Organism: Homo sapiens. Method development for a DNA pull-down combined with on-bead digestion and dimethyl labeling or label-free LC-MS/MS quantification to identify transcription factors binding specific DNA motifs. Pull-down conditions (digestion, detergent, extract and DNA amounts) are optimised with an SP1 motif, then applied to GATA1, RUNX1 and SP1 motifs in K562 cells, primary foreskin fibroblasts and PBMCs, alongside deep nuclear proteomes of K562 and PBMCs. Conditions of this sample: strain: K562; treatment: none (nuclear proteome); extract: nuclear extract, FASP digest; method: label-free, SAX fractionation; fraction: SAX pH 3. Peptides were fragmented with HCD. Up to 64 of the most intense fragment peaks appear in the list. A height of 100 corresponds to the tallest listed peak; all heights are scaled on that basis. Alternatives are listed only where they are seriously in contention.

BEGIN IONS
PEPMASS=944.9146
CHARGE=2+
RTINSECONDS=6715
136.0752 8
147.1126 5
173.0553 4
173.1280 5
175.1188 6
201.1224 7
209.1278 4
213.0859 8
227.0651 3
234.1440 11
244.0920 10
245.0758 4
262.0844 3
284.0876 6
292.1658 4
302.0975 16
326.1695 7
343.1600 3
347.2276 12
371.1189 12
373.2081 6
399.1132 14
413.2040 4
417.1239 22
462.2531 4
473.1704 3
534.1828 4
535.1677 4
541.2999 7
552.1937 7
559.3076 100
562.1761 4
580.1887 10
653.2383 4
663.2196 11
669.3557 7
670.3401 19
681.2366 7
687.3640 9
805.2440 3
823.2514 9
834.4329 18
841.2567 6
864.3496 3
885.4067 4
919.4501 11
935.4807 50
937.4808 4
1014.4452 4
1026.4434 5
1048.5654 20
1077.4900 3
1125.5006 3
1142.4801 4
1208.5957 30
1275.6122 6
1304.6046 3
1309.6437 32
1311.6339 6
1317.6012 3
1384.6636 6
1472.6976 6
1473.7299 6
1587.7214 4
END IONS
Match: DGEDYTC[+57.0215]ITFQPDLSK (high, 99%)
Cleavages seen: 14 of 15
Species: Homo sapiens
Residues whose order the peaks leave open: D1-G2
Peak labels: 147.1126 y1 +K, 234.1440 y2 +S, 347.2276 y3 +L, 462.2531 y4 +D, 559.3076 y5 +P, 687.3640 y6 +Q, 834.4329 y7 +F, 935.4807 y8 +T, 1048.5654 y9 +I, 1208.5957 y10 +C[+57.0215], 1309.6437 y11 +T, 1472.6976 y12 +Y, 1587.7214 y13 +D, 173.0553 b2 +DG, 302.0975 b3 +E, 417.1239 b4 +D, 580.1887 b5 +Y, 681.2366 b6 +T, 841.2567 b7 +C[+57.0215], 541.2999 y5-H2O, 669.3557 y6-H2O, 670.3401 y6-NH3, 284.0876 b3-H2O, 399.1132 b4-H2O, 562.1761 b5-H2O, 663.2196 b6-H2O, 823.2514 b7-H2O, 552.1937 a5, 653.2383 a6, 173.1280 int(LS-CO), 201.1224 int(LS), 213.0859 int(PD), 227.0651 int(ED-H2O), 245.0758 int(ED), 262.0844 int(TC[+57.0215]), 326.1695 int(PDL), 413.2040 int(PDLS), 136.0752 imm(Y)